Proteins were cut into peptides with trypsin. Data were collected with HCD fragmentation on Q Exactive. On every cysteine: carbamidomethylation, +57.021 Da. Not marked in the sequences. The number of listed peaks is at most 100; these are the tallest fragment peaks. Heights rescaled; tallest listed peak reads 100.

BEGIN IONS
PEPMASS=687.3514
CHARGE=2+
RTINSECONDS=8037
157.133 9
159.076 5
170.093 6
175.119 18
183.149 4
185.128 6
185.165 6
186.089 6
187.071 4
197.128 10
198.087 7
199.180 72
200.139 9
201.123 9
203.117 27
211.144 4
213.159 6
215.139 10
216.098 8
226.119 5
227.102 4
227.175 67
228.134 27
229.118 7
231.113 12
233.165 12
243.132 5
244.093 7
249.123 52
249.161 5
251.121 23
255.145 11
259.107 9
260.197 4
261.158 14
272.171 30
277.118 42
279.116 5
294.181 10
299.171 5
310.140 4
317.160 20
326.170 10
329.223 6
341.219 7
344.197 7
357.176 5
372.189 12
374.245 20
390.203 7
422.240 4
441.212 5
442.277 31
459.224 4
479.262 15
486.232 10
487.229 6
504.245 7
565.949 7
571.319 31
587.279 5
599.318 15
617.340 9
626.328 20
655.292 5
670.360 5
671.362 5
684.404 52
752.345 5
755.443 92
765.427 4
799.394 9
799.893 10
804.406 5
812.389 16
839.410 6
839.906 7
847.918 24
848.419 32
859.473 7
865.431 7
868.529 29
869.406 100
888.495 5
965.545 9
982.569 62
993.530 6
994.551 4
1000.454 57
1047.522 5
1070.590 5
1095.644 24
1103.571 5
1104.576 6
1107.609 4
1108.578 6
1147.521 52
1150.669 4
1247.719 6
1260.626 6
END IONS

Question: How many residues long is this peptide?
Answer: Length: 12 residues.

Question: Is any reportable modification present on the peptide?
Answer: No reportable modification.

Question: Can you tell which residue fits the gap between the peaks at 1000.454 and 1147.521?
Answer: Taking the difference yields 147.067, in agreement with phenylalanine (F), residue mass 147.068.

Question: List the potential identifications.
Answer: LLFMGGEFGQFK (near certain, 99%)

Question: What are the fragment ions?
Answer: 294.181 (y2+); 422.240 (y3+); 479.262 (y4+); 626.328 (y5+); 812.389 (y7+); 869.406 (y8+); 1000.454 (y9+); 1147.521 (y10+); 227.175 (b2+); 374.245 (b3+); 199.180 (a2+); 244.093 (int(GGE))
Likely also present: EFINLALEGLPR/2 at m/z 686.39, with 175.119 (y1+); 272.171 (y2+); 277.118 (b2+); 390.203 (b3+); 442.277 (y4+); 504.245 (b4+); 571.319 (y5+); 684.404 (y6+); 755.443 (y7+); 868.529 (y8+); 982.569 (y9+); 1095.644 (y10+)